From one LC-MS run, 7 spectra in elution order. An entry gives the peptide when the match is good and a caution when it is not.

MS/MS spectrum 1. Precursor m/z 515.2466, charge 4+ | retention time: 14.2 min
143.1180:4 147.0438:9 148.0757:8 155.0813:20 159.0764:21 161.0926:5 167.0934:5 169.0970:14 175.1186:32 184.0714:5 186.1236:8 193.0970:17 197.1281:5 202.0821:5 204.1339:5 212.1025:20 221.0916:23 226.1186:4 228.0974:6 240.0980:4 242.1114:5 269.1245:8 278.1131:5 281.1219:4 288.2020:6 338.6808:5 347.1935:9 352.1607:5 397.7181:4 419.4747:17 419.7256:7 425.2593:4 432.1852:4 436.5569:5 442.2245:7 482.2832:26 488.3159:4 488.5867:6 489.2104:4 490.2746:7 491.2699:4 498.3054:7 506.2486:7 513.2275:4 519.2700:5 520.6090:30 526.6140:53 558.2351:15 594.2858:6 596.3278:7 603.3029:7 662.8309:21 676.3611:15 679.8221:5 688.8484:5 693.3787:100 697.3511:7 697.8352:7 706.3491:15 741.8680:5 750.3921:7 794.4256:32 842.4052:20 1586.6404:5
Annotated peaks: [(175.1186, "y1"), (288.2020, "y2"), (425.2593, "y3"), (482.2832, "y4"), (596.3278, "y5"), (693.3787, "y6"), (347.1935, "y6++"), (794.4256, "y7"), (397.7181, "y7++"), (490.2746, "y8++"), (662.8309, "y11++"), (442.2245, "y11+++"), (706.3491, "y12++"), (741.8680, "y13++"), (842.4052, "y16++"), (594.2858, "y17+++"), (221.0916, "b2"), (278.1131, "b3"), (432.1852, "b5"), (489.2104, "b6"), (338.6808, "y6-NH3++"), (603.3029, "y10-H2O++"), (697.8352, "y12-NH3++"), (558.2351, "b7-H2O"), (193.0970, "a2"), (155.0813, "int(GP)"), (159.0764, "int(SA)"), (184.0714, "int(GGS-H2O)"), (202.0821, "int(GGS)"), (212.1025, "int(PN)"), (269.1245, "int(PNG)"), (519.2700, "int(PNGHL)")]
Best candidate: YGGPGGSASTEDK(cam)TPNGHLR 0.35; YGGPGGSASTE(cam)DKTPNGHLR 0.30; YGGPGGSASTED(cam)KTPNGHLR 0.10

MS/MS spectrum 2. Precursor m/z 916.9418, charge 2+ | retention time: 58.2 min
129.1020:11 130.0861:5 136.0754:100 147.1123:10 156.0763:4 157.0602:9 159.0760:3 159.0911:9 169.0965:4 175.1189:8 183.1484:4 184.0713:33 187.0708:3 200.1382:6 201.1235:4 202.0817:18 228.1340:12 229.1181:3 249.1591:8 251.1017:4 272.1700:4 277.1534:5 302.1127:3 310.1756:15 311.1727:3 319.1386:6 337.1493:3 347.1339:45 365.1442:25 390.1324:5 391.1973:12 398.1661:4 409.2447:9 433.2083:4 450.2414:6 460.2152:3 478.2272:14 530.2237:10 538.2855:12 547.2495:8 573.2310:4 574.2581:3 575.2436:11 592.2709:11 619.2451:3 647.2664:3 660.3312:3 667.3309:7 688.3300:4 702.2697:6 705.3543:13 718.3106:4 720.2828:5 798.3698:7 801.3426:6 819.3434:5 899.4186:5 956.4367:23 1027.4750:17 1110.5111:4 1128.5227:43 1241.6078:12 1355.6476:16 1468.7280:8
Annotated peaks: [(147.1123, "y1"), (310.1756, "y2"), (409.2447, "y3"), (538.2855, "y4"), (667.3309, "y5"), (798.3698, "y6"), (899.4186, "y7"), (956.4367, "y8"), (1027.4750, "y9"), (1128.5227, "y10"), (1241.6078, "y11"), (1355.6476, "y12"), (1468.7280, "y13"), (202.0817, "b2"), (365.1442, "b3"), (478.2272, "b4"), (592.2709, "b5"), (705.3543, "b6"), (129.1020, "y1-H2O"), (130.0861, "y1-NH3"), (1110.5111, "y10-H2O"), (184.0713, "b2-H2O"), (347.1339, "b3-H2O"), (460.2152, "b4-H2O"), (574.2581, "b5-H2O"), (575.2436, "b5-NH3"), (688.3300, "b6-NH3"), (337.1493, "a3"), (159.0760, "int(GT)"), (200.1382, "int(LN-CO)"), (201.1235, "int(EV-CO)"), (228.1340, "int(LN)"), (229.1181, "int(EV)"), (249.1591, "int(YL-CO)"), (251.1017, "int(SY)"), (277.1534, "int(YL)"), (390.1324, "int(MEE)"), (391.1973, "int(YLN)"), (136.0754, "imm. Y")]
Best candidate: (cam)-GSYLNITAGTMEEVYK 0.50

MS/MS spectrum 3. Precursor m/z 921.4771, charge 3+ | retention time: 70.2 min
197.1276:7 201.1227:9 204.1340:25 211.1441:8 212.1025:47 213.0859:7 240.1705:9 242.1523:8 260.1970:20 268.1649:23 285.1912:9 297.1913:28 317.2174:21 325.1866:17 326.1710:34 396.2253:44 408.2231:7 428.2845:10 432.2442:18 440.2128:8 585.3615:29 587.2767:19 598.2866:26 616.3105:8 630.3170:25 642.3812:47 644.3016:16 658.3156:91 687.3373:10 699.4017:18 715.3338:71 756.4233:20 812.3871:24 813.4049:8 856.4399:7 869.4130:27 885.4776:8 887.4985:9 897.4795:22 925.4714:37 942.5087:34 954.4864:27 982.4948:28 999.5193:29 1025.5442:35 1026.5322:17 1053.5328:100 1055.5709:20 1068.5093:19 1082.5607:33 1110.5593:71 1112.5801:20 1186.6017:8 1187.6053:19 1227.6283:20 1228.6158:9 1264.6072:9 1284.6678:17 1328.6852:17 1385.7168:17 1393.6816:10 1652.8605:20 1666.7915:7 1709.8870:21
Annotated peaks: -
Best candidate: unassigned

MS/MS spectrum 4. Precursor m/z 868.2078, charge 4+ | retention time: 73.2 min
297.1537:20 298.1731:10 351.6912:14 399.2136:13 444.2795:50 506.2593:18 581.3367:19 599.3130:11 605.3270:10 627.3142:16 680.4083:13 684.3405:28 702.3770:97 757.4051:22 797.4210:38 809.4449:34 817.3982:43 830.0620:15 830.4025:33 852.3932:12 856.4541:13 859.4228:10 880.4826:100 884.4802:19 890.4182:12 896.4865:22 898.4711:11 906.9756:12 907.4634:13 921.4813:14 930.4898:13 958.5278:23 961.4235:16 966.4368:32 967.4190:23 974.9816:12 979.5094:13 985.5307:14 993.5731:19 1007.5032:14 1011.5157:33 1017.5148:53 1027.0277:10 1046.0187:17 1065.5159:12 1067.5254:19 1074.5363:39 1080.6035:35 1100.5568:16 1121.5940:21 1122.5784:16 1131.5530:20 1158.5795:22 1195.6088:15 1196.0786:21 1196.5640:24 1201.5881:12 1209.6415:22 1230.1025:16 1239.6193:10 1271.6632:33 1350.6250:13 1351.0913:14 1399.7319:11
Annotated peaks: [(444.2795, "y4"), (581.3367, "y5"), (680.4083, "y6"), (809.4449, "y7"), (880.4826, "y8"), (993.5731, "y9"), (1080.6035, "y10"), (1209.6415, "y11"), (605.3270, "y11++"), (627.3142, "b5"), (684.3405, "b6"), (797.4210, "b7"), (399.2136, "b7++"), (896.4865, "b8"), (1011.5157, "b9"), (506.2593, "b9++"), (1158.5795, "b10"), (1271.6632, "b11"), (757.4051, "b13++"), (856.4541, "b15++"), (906.9756, "b16++"), (1046.0187, "b18++"), (1074.5363, "b19++"), (1195.6088, "b21++"), (898.4711, "b16-NH3++"), (979.5094, "b17-H2O++"), (1065.5159, "b19-H2O++"), (1122.5784, "b20-NH3++"), (1230.1025, "b22-H2O++"), (298.1731, "int(PSI)")]
Best candidate: RD(cam)NIAGLVDFLKNPTTYDGLESIAEVHPSIK 0.45; (cam)-RDNIAGLVDFLKNPTTYDGLESIAEVHPSIK 0.15

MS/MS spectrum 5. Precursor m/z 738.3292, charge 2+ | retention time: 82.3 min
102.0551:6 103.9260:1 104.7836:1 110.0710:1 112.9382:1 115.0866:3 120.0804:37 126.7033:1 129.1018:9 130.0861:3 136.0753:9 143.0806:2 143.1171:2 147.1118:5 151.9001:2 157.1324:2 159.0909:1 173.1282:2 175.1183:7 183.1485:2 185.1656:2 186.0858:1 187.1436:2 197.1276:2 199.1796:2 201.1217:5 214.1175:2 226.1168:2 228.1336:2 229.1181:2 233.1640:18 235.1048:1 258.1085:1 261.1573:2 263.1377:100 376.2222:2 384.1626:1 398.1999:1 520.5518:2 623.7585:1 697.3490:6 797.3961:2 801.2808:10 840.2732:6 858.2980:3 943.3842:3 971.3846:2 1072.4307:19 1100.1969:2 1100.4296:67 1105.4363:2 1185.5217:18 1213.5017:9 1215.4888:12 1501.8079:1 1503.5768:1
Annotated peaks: [(263.1377, "y2"), (376.2222, "y3"), (1215.4888, "y10"), (261.1573, "b2"), (801.2808, "b6"), (858.2980, "b7"), (971.3846, "b8"), (1100.4296, "b9"), (1213.5017, "b10"), (233.1640, "a2"), (943.3842, "a8"), (1072.4307, "a9"), (1185.5217, "a10"), (228.1336, "int(IN)"), (102.0551, "imm. E"), (120.0804, "imm. F")]
Best candidate: FINC(cam)EDGLEIPF with a sodium ion in place of a proton (+21.982 Da); the site is not settled 0.90
Source protein: Short-chain dehydrogenase (PTTT1_LOCUS43901, A0A8J9SCX4) | Residues: 153-164

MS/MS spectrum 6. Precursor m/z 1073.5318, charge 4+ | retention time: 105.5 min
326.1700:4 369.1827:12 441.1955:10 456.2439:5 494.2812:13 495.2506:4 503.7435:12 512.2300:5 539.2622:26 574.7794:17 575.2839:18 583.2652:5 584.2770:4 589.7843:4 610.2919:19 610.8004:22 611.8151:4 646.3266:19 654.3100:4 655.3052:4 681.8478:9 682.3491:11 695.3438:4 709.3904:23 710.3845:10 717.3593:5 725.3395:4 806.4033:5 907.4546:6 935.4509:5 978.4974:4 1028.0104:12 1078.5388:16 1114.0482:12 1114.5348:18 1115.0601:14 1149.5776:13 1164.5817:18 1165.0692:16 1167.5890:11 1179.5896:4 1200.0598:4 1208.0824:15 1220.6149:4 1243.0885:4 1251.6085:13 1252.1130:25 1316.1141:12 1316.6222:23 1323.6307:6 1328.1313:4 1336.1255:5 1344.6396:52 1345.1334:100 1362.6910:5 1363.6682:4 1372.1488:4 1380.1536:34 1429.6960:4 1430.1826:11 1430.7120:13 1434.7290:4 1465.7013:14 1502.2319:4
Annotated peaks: [(494.2812, "y3"), (1167.5890, "y9"), (1028.0104, "y16++"), (1078.5388, "y17++"), (1114.0482, "y18++"), (1164.5817, "y19++"), (1208.0824, "y20++"), (1251.6085, "y21++"), (1316.1141, "y22++"), (1344.6396, "y23++"), (1380.1536, "y24++"), (1429.6960, "y25++"), (456.2439, "b4"), (709.3904, "b7"), (1149.5776, "b11"), (1220.6149, "b12"), (1362.6910, "b14"), (1243.0885, "y21-NH3++"), (1336.1255, "y23-NH3++"), (806.4033, "b8-H2O"), (326.1700, "int(PVE)"), (441.1955, "int(DPVE)"), (1252.1130, "y21++ iso1"), (1316.6222, "y22++ iso1"), (1345.1334, "y23++ iso1")]
Best candidate: ITP(ox)QPGVDPVEAAAAVAGESSTATWTVVWTDLLTAC(cam)DRYR 0.20; ITPQP(ox)GVDPVEAAAAVAGESSTATWTVVWTDLLTAC(cam)DRYR 0.20

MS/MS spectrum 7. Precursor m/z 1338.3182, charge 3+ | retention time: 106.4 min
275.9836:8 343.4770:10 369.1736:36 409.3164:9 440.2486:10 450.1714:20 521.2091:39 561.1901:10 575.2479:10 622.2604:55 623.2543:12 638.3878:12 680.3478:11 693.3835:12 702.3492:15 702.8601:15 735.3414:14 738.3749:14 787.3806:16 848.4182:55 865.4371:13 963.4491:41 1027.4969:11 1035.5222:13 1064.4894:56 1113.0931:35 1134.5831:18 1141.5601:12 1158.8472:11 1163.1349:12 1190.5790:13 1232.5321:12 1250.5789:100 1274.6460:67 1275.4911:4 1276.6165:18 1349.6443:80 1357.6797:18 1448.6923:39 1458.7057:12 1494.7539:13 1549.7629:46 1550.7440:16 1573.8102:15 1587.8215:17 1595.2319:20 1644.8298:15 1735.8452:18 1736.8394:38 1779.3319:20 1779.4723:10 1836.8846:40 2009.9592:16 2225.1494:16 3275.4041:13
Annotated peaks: [(450.1714, "y3"), (521.2091, "y4"), (622.2604, "y5"), (735.3414, "y6"), (848.4182, "y7"), (963.4491, "y8"), (1064.4894, "y9"), (1250.5789, "y10"), (1349.6443, "y11"), (1448.6923, "y12"), (1549.7629, "y13"), (1735.8452, "y14"), (1836.8846, "y15"), (440.2486, "b4"), (693.3835, "b7"), (865.4371, "b8"), (1190.5790, "b11"), (1573.8102, "b16"), (1644.8298, "b17"), (369.1736, "int(VD(cam)P)")]
Best candidate: ITPQPGVD(cam)PVEAAAAVAGESSTATWTVVWTDLLTAC(cam)DR 0.40

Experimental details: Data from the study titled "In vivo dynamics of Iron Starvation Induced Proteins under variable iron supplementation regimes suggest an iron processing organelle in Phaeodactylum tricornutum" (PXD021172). Species: Phaeodactylum tricornutum. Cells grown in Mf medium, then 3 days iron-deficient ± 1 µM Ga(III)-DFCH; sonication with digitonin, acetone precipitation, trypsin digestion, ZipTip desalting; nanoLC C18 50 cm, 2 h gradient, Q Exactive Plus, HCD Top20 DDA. The protease here was trypsin. For these measurements the instrument was Q Exactive Plus.